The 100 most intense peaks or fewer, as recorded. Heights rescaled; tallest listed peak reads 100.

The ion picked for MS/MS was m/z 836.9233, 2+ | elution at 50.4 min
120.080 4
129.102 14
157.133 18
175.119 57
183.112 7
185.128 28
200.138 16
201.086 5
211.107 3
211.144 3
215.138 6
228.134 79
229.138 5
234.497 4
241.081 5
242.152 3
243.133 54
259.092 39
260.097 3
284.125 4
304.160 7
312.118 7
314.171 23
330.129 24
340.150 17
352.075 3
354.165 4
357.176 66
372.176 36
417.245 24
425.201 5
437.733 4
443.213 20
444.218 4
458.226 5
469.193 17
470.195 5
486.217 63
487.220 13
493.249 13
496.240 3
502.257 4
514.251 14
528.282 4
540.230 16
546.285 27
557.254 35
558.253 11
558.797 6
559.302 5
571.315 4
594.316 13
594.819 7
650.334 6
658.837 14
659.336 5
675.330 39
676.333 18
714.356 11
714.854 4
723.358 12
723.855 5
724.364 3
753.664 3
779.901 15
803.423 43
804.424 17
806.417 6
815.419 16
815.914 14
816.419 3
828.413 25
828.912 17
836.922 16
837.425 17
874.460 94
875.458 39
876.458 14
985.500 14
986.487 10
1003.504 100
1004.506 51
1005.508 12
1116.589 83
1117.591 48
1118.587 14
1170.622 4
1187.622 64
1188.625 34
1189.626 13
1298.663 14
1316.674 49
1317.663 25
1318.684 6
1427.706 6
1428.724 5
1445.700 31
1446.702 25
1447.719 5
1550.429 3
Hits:
* [Carbamyl]-ALEEALEAKEELER, very high, 99%
Calculated monoisotopic mass: 1671.8315 Da | Precursor mass error: +0.3 ppm | Matched intensity: 88% | Bond coverage: 13 of 13 | Source protein: Myosin-11 (MYH11, P35749) | Position in protein: 1491-1504
Peak identities: y1 175.119 | y2 304.160 | y3 417.245 | y4 546.285 | y5 675.330 | y6 803.423 | y7 874.460 | y7(2+) 437.733 | y8 1003.504 | y8(2+) 502.257 | y9 1116.589 | y9(2+) 558.797 | y10 1187.622 | y10(2+) 594.316 | y11 1316.674 | y11(2+) 658.837 | y12 1445.700 | y12(2+) 723.358 | y13(2+) 779.901 | b2 228.134 | b3 357.176 | b4 486.217 | b5 557.254 | y4-18 528.282 | y8-18 985.500 | y8-18(2+) 493.249 | y11-18 1298.663 | y12-18 1427.706 | y12-18(2+) 714.356 | a2 200.138 | a4 458.226 | precursor-17(2+) 828.413 | precursor(2+) 836.922 | int. AL-28 157.133 | int. AL 185.128 | int. EA 201.086 | int. LE-28 215.138 | int. EE-18 241.081 | int. LE 243.133 | int. EE 259.092 | int. EEA-18 312.118 | int. EAL 314.171 | int. EEA 330.129 | int. LEE-18 354.165 | int. LEE 372.176 | int. LEEA 443.213 | b2+i 229.138 | int. EE+i 260.097 | int. LEEA+i 444.218 | b4+i 487.220 | b5+i 558.253 | y9(2+)+i 559.302 | y10(2+)+i 594.819 | y11(2+)+i 659.336 | y5+i 676.333 | y12-18(2+)+i 714.854 | y12(2+)+i 723.855 | y6+i 804.424 | precursor-17(2+)+i 828.912 | precursor(2+)+i 837.425 | y7+i 875.458 | y7+2i 876.458 | y8+i 1004.506 | y8+2i 1005.508 | y9+i 1117.591 | y9+2i 1118.587 | y10+i 1188.625 | y10+2i 1189.626 | y12+i 1446.702

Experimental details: Species: Homo sapiens. Sample conditions: material: lung tissue; clinical group: adjacent non-tumor lung; method: label-free LC-MS/MS, Q Exactive, basic reversed-phase fractionation; fraction: bRPLC fraction 01. Proteolytic enzyme: trypsin. Fragmented using HCD.